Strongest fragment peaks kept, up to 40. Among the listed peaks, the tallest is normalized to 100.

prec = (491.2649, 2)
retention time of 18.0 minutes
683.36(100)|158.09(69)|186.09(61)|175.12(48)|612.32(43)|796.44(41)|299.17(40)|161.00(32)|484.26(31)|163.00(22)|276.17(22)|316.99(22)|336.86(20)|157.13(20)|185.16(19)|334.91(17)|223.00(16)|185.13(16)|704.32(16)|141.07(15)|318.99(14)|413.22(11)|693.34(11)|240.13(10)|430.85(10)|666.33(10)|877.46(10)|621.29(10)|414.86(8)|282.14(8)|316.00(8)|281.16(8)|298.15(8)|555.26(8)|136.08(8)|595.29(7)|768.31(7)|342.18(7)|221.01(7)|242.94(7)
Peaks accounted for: y1 +R 175.12; y3 +TH 413.22; y4 +A 484.26; y5 +Q 612.32; y6 +A 683.36; y6(2+) 342.18; y7 +L 796.44; b2 +NA 186.09; b3 +L 299.17; y5-17 595.29; y5-17(2+) 298.15; y6-17 666.33; b3-18 281.16; b3-17 282.14; a2 158.09; internal-AL-28 157.13; internal-AL 185.13
Top hit: NALAQATHR, 99%
Modified residues: none; Monoisotopic mass: 980.5152 Da; Explained intensity: 62%; Cleavages seen: 6 of 8; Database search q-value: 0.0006; Taxon: Salpingoeca rosetta

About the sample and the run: Protease: trypsin.